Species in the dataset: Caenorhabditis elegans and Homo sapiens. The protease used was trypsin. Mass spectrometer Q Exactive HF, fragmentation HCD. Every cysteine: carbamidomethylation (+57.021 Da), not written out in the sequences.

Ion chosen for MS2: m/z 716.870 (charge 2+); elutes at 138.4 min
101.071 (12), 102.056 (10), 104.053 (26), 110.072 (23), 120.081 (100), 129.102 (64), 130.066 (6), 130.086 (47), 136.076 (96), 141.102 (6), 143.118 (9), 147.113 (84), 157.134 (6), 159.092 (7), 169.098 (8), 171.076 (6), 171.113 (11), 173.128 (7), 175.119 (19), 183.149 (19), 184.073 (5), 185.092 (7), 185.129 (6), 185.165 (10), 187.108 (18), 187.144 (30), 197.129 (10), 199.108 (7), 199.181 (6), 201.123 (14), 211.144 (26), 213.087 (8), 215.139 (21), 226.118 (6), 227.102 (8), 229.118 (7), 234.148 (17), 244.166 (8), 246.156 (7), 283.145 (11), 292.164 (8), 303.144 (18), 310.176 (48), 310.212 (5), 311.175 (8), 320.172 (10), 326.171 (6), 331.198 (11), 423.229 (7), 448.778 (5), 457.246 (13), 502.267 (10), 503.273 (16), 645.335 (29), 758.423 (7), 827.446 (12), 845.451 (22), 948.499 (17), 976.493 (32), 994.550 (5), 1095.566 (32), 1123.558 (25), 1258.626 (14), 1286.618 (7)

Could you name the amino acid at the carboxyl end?
K = lysine.

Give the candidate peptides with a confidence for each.
YRLPDISMFYK
Estimated probability: 0.99
Next best: none found

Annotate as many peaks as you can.
immonium M at 104.053, immonium F at 120.081, y1-H2O+ at 129.102, y1-NH3+ at 130.086, immonium Y at 136.076, y1+ at 147.113, internal-IS-CO at 173.128, internal-LP-CO at 183.149, internal-PD-CO at 185.092, internal-IS at 201.123, internal-LP at 211.144, internal-PD at 213.087, internal-DI at 229.118, y2-H2O+ at 292.164, b2-NH3+ at 303.144, y2+ at 310.176, b2+ at 320.172, internal-LPD at 326.171, b7++ at 423.229, y3+ at 457.246, b5+ at 645.335, b6+ at 758.423, b7-H2O+ at 827.446, b7+ at 845.451, a8+ at 948.499, b8+ at 976.493, a9+ at 1095.566, b9+ at 1123.558, a10+ at 1258.626, b10+ at 1286.618

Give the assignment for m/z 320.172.
The peak at m/z 320.172 belongs to b2+, i.e. the first 2 residues (YR), charge 1+.

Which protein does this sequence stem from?
NADH dehydrogenase [ubiquinone] 1 alpha subcomplex subunit 10, mitochondrial (nuo-4, Q21233, Caenorhabditis elegans), residues 129 to 139.